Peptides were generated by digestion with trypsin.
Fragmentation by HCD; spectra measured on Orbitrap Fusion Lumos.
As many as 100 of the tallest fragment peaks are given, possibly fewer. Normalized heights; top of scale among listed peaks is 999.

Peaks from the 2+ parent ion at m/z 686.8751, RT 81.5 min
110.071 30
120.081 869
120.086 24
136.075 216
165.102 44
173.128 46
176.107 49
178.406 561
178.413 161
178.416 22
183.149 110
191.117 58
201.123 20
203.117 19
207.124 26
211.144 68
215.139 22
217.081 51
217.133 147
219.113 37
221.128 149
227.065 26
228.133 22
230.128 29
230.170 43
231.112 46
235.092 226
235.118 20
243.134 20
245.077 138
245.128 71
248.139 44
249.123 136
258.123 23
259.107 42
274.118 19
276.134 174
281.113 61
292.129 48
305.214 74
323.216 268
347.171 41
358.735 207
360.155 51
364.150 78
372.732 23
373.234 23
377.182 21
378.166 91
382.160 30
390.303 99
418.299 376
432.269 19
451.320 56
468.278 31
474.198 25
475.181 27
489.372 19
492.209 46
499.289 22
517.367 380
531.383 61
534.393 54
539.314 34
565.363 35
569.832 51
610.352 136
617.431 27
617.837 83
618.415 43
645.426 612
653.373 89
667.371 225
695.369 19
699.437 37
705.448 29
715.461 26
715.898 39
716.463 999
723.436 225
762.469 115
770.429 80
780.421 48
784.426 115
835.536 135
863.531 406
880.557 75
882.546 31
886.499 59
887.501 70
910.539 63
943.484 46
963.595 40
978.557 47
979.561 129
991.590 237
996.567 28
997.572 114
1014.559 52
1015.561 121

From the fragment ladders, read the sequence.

Since the precursor at m/z 686.8751 has charge 2+, its neutral mass is 1371.736 Da.

The b-ion series, read from the N-terminus, with a start of 1.007 (one proton):
b1 418.299: +417.292 = L/I with the terminal +304.21
b2 517.367: +99.068 = V
b3 645.426: +128.059 = Q
b4 716.463: +71.037 = A
b5 863.531: +147.068 = F
b6 991.590: +128.059 = Q
Gap from the last b ion to MH+ - H2O: 363.14 = a gap that this step does not resolve

That gives (+304.21)-LVQAFQ<363.14>; these steps do not settle the rest. Mass does not tell L from I, so L stands for either.

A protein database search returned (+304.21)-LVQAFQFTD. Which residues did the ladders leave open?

FTD weighs 363.143, for the gap of 363.14.
Total: 1371.736 Da calculated, 1371.736 Da from the precursor.

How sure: 99%
Peaks accounted for: 235.092 (y2 +TD) | 382.160 (y3 +F) | 418.299 (b1 +(+304.21)-L) | 517.367 (b2 +V) | 645.426 (b3 +Q) | 716.463 (b4 +A) | 863.531 (b5 +F) | 991.590 (b6 +Q) | 217.081 (y2-H2O) | 364.150 (y3-H2O) | 492.209 (y4-H2O) | 699.437 (b4-NH3) | 390.303 (a1) | 489.372 (a2) | 617.431 (a3) | 835.536 (a5) | 963.595 (a6) | 191.117 (AF-CO internal) | 219.113 (AF internal) | 221.128 (FT-CO internal) | 228.133 (VQ internal) | 231.112 (FT-H2O internal) | 248.139 (FQ-CO internal) | 249.123 (FT internal) | 276.134 (FQ internal) | 347.171 (QAF internal) | 377.182 (QFT internal) | 120.081 (immonium F) | 305.214 (whole tag)